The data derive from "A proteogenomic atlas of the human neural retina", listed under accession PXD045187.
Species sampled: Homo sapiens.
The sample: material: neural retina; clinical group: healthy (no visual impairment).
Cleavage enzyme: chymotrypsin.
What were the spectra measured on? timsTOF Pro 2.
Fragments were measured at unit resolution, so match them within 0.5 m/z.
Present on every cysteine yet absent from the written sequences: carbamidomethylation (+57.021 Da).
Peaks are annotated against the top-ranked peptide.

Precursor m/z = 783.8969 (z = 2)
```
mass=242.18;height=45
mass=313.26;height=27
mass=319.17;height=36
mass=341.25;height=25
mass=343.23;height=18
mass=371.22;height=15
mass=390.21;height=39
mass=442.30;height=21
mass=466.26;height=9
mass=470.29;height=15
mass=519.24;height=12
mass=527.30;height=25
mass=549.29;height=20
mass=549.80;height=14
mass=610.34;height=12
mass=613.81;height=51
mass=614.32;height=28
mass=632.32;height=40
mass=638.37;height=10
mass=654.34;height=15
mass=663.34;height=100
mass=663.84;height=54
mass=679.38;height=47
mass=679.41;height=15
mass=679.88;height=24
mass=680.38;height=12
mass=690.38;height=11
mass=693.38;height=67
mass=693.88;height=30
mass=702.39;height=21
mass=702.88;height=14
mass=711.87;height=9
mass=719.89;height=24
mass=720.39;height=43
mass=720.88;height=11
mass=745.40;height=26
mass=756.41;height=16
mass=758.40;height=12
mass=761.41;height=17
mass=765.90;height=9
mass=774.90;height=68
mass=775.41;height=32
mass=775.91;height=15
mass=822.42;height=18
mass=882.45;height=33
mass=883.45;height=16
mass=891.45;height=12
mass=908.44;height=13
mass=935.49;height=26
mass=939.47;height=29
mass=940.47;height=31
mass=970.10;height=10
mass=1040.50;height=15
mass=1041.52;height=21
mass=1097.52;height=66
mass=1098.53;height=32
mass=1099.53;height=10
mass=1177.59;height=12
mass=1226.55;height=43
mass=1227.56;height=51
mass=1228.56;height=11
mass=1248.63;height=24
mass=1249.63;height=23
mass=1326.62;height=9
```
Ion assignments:
mz,ion
319.17,y2
390.21,y3
519.24,y4
632.32,y5
745.40,y6
882.45,y7
939.47,y8
1040.50,y9
1097.52,y10
549.29,y10^2+
1226.55,y11
613.81,y11^2+
663.34,y12^2+
719.89,y13^2+
242.18,b3
341.25,b4
470.29,b5
527.30,b6
822.42,b9
935.49,b10
1177.59,b12
1248.63,b13
693.38,b14^2+
610.34,b7-H2O
313.26,a4
442.30,a5
774.90,prec-H2O^2+
883.45,y7 iso1
1098.53,y10 iso1
1249.63,b13 iso1
Proposed peptide: GALVEGTGHLLEAHY - confident
Bond coverage: 13 of 14; Neutral mass: 1565.779 Da; Order taken from the database: G1-A2